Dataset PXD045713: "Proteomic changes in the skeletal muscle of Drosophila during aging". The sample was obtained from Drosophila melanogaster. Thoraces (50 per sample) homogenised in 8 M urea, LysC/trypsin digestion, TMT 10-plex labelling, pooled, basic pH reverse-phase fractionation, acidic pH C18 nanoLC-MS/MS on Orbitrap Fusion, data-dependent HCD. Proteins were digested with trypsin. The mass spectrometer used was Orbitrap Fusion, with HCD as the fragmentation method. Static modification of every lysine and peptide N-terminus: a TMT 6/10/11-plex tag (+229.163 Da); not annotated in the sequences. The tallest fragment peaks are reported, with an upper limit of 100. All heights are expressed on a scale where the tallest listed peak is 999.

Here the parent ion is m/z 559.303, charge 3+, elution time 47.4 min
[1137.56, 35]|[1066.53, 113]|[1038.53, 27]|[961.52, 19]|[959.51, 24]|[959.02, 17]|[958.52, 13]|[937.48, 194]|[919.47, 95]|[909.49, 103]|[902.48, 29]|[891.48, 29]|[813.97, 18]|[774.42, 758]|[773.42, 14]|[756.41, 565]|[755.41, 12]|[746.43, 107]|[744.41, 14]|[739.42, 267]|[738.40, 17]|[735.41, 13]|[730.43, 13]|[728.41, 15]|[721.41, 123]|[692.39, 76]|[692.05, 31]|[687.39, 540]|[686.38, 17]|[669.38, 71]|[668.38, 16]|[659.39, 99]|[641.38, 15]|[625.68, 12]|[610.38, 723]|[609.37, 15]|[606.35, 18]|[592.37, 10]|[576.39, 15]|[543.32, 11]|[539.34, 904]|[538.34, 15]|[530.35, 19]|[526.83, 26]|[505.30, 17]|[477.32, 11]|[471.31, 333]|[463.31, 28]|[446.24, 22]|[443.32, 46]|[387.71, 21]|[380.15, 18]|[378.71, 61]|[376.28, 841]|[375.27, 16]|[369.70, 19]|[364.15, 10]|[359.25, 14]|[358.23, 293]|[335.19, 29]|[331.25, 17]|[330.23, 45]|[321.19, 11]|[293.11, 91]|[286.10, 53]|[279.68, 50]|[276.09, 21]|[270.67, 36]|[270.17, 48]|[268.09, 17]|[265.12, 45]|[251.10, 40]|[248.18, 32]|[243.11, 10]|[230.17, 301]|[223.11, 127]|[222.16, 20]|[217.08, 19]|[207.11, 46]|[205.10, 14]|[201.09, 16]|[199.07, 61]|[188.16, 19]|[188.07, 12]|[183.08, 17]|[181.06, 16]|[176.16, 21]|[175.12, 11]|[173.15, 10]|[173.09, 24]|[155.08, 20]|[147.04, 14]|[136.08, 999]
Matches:
- QISESYEAYK, probability 99%
Mods: only the fixed ones
Elemental formula: C70[13C]8H120N14[15N]2O24
Theoretical neutral mass: 1674.8870 Da
Explained intensity: 88%
From protein: LD15494p (Dmel\CG6321, Q9VTD9)
Position in protein: 308-317
Taxon: Drosophila melanogaster
Measured neutral mass: 1674.887 Da
Order not shown by the fragments: S3-E4
Fragment matches: immonium Y = 136.08, internal EA-CO = 173.09, internal EA-H2O = 183.08, internal SE-H2O = 199.07, internal EA = 201.09, internal SE = 217.08, internal SY-CO = 223.11, cleaved tag = 230.17, internal SY = 251.10, internal YE-CO = 265.12, y2^2 = 270.17, internal YE = 293.11, a1 = 330.23, b1 = 358.23, y1-NH3 = 359.25, internal YEA = 364.15, y1 = 376.28, internal ESY = 380.15, a2 = 443.32, b2 = 471.31, a3 = 530.35, y2 = 539.34, y3-H2O = 592.37, y3 = 610.38, a4 = 659.39, b4-H2O = 669.38, b4 = 687.39, y4-H2O = 721.41, y4 = 739.42, a5 = 746.43, b5-H2O = 756.41, b5 = 774.42, y5 = 902.48, a6 = 909.49, b6-H2O = 919.47, b6 = 937.48, a7 = 1038.53, b7 = 1066.53, b8 = 1137.56